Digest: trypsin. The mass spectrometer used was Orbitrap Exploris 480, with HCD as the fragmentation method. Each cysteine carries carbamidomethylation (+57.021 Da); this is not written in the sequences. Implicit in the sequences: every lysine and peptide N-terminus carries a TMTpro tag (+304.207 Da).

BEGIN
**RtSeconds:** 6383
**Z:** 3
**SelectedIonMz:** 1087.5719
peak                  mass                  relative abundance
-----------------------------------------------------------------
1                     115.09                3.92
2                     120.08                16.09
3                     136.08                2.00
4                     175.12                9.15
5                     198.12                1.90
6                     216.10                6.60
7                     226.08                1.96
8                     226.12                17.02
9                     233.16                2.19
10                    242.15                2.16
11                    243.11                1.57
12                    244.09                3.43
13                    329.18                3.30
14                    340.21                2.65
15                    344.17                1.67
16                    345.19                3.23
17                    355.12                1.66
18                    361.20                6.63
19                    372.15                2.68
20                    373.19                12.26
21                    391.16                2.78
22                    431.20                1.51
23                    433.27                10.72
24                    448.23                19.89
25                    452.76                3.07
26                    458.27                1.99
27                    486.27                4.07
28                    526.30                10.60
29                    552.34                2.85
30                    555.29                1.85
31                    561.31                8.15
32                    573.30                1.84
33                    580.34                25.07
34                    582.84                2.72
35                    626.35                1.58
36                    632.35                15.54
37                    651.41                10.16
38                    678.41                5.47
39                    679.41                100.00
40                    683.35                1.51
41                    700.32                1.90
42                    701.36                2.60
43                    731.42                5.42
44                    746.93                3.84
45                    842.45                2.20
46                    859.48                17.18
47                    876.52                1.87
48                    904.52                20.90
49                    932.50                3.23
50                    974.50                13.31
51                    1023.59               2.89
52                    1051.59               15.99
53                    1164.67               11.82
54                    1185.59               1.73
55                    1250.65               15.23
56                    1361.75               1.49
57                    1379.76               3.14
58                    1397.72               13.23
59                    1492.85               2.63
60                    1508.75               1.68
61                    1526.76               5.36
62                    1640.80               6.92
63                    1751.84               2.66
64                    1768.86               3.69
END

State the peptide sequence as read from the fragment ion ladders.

The precursor, m/z 1087.5719 with charge state 3+, has neutral mass 3259.694 Da.

For the y series, read from the C-terminus and start from water plus a proton (19.018):
y1 175.12: +156.10 = R
y2 361.20: +186.08 = W
y3 448.23: +87.03 = S
y4 561.31: +113.08 = L/I
y5 632.35: +71.04 = A
y6 731.42: +99.07 = V
y7 859.48: +128.06 = Q
y8 974.50: +115.02 = D
y10 1250.65: +276.15 = a gap that could be L/I + Y
y11 1397.72: +147.07 = F
y12 1526.76: +129.04 = E
y13 1640.80: +114.04 = N
y14 1768.86: +128.06 = Q
MH+ exceeds the last y ion by 1491.84, corresponding to an open gap

b series, read from the N-terminus, beginning at a proton (1.007):
b1 433.27: +432.26 = Q with the terminal +304.21
b2 580.34: +147.07 = F
b3 679.41: +99.07 = V
b5 904.52: +225.11 = a gap that could be P + Q
b6 1051.59: +147.07 = F
b7 1164.67: +113.08 = L/I
b9 1379.76: +215.09 = a gap that could be N + T, or Q + S
b10 1492.85: +113.09 = L/I

Reading, N- to C-terminus: QFV<gap 225.11>FL<gap 215.09>LQNEF<gap 276.15>DQVALSWR (unresolved stretches are given as masses). Read L as L or I.

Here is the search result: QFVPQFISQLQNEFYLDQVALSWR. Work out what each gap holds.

The gap of 225.11 is PQ, calculated 225.111.
The gap of 215.09 is SQ, calculated 215.091.
The gap of 276.15 is YL, calculated 276.147.
Peptide mass: 3259.699 Da (calculated).

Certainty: confident, 99%
Fragment assignments: 679.41 = b3+, 580.34 = b2+, 904.52 = b5+, 448.23 = y3+, 859.48 = y7+, 226.12 = int(PQ), 120.08 = imm. F, 1051.59 = b6+, 632.35 = y5+, 1250.65 = y10+, 974.50 = y8+, 1397.72 = y11+, 373.19 = int(PQF), 1164.67 = b7+, 433.27 = b1+, 651.41 = a3+, 175.12 = y1+, 561.31 = y4+, 1640.80 = y13+, 361.20 = y2+, 216.10 = int(SQ), 731.42 = y6+, 1526.76 = y12+, 486.27 = int(PQFI), 1768.86 = y14+, 244.09 = int(NE), 329.18 = int(ISQ), 1379.76 = b9+, 1023.59 = a6+, 552.34 = a2+, 391.16 = int(NEF), 372.15 = int(QNE), 1751.84 = y14-NH3+, 1492.85 = b10+, 701.36 = int(PQFISQ), 842.45 = y7-NH3+, 242.15 = int(QL), 136.08 = imm. Y, 226.08 = int(NE-H2O), 198.12 = int(PQ-CO), 876.52 = a5+, 573.30 = int(PQFIS), 1508.75 = y12-H2O+, 344.17 = y2-NH3+, 243.11 = int(QN), 431.20 = y3-NH3+, 1361.75 = b9-H2O+